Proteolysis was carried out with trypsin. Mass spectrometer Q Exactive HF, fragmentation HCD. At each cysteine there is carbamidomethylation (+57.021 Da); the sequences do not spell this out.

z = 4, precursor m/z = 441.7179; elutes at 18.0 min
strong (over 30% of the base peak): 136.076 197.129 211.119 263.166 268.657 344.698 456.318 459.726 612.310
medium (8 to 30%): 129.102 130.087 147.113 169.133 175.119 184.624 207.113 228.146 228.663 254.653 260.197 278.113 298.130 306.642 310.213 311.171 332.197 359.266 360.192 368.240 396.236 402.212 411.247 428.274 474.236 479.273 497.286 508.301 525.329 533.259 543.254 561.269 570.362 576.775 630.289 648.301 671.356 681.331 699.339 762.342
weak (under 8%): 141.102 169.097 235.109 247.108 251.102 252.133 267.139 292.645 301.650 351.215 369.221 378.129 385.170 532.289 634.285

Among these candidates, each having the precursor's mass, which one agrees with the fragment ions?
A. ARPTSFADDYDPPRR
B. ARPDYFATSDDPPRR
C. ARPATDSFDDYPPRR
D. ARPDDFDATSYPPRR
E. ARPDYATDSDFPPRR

Selected: C, ARPATDSFDDYPPRR. Per candidate, the matched b and y ions number 7 for A, 5 for B, 15 for C, 6 for D and 5 for E.

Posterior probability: 0.99
Annotation: 175.119 is y1+, 428.274 is y3+, 525.329 is y4+, 263.166 is y4++, 344.698 is y5++, 402.212 is y6++, 459.726 is y7++, 533.259 is y8++, 576.775 is y9++, 634.285 is y10++, 228.146 is b2+, 396.236 is b4+, 497.286 is b5+, 612.310 is b6+, 699.339 is b7+, 411.247 is y3-NH3+, 508.301 is y4-NH3+, 254.653 is y4-NH3++, 671.356 is y5-NH3+, 211.119 is b2-NH3+, 479.273 is b5-H2O+, 681.331 is b7-H2O+, 368.240 is a4+, 141.102 is internal PA-CO, 169.097 is internal PA, 207.113 is internal SF-CO, 235.109 is internal SF, 351.215 is internal PPR, 378.129 is internal FDD, 385.170 is internal PATD, 136.076 is imm. Y